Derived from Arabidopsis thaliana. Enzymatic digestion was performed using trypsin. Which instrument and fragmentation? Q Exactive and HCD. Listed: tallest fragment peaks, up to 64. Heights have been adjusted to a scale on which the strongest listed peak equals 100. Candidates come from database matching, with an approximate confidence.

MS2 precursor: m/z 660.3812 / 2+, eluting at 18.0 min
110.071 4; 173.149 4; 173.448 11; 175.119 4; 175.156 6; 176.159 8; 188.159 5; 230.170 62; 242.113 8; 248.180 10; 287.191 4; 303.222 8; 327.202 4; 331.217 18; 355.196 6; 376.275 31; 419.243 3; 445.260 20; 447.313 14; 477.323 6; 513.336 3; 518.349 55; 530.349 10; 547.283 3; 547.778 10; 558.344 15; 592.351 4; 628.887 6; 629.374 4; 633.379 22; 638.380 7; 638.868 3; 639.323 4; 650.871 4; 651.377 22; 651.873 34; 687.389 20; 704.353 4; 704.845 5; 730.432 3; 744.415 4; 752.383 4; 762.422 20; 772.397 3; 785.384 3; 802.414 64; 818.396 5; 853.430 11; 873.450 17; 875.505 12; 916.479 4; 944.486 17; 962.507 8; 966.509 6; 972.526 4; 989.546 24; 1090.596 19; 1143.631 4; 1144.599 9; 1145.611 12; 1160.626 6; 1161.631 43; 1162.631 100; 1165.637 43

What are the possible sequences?
[TMT6plex]-TNLEDAAK[TMT6plex]
Match confidence: 99%

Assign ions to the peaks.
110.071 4 [none]; 173.149 4 [none]; 173.448 11 [none]; 175.119 4 [none]; 175.156 6 [none]; 176.159 8 [none]; 188.159 5 [none]; 230.170 62 [tag ion]; 242.113 8 [none]; 248.180 10 [none]; 287.191 4 [none]; 303.222 8 [a1]; 327.202 4 [none]; 331.217 18 [b1]; 355.196 6 [none]; 376.275 31 [y1]; 419.243 3 [none]; 445.260 20 [b2]; 447.313 14 [y2]; 477.323 6 [none]; 513.336 3 [none]; 518.349 55 [y3]; 530.349 10 [a3]; 547.283 3 [none]; 547.778 10 [none]; 558.344 15 [b3]; 592.351 4 [none]; 628.887 6 [none]; 629.374 4 [none]; 633.379 22 [y4]; 638.380 7 [none]; 638.868 3 [none]; 639.323 4 [none]; 650.871 4 [none]; 651.377 22 [precursor-H2O^2+]; 651.873 34 [precursor-NH3^2+]; 687.389 20 [b4]; 704.353 4 [none]; 704.845 5 [none]; 730.432 3 [none]; 744.415 4 [y5-H2O]; 752.383 4 [none]; 762.422 20 [y5]; 772.397 3 [none]; 785.384 3 [b5-NH3]; 802.414 64 [b5]; 818.396 5 [none]; 853.430 11 [none]; 873.450 17 [b6]; 875.505 12 [y6]; 916.479 4 [none]; 944.486 17 [b7]; 962.507 8 [none]; 966.509 6 [none]; 972.526 4 [y7-NH3]; 989.546 24 [y7]; 1090.596 19 [none]; 1143.631 4 [none]; 1144.599 9 [none]; 1145.611 12 [none]; 1160.626 6 [none]; 1161.631 43 [none]; 1162.631 100 [none]; 1165.637 43 [none]